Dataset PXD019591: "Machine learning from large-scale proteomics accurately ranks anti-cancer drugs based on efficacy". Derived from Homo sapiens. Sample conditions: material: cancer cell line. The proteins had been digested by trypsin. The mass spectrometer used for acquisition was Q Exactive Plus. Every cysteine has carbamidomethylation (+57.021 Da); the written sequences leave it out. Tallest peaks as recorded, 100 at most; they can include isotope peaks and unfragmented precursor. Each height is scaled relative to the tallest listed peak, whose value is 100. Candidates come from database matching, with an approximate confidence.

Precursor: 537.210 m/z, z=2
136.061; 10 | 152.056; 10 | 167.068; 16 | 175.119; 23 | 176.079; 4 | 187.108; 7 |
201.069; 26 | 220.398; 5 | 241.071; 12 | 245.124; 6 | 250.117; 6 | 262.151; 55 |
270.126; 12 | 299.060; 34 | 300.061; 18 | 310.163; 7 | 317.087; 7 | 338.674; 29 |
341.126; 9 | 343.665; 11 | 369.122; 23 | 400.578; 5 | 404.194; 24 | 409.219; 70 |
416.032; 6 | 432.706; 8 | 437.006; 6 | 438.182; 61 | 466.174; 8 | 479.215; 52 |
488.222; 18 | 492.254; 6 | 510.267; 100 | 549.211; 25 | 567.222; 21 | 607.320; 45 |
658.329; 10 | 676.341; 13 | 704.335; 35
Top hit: [-17.0265]-QGMS[+79.9663]PTFSR (prob. 0.99)
PTMs: cyclisation to pyroglutamate on the N-terminus and phosphorylation on S4 | Matched intensity: 53% | Species: Homo sapiens | Neutral mass: 1072.405 Da | Order not fixed by the main ion series: Q1-S4
Peak labels:
m/z 175.119: y1+
m/z 245.124: y2-NH3+
m/z 262.151: y2+
m/z 338.674: y6-H3PO4++
m/z 369.122: b4-H3PO4+
m/z 404.194: y7-H3PO4++
m/z 409.219: y3+
m/z 432.706: y8-H3PO4++
m/z 466.174: b5-H3PO4+
m/z 488.222: precursor-H3PO4++
m/z 492.254: y4-H2O+
m/z 510.267: y4+
m/z 567.222: b6-H3PO4+
m/z 607.320: y5+
m/z 676.341: y6-H3PO4+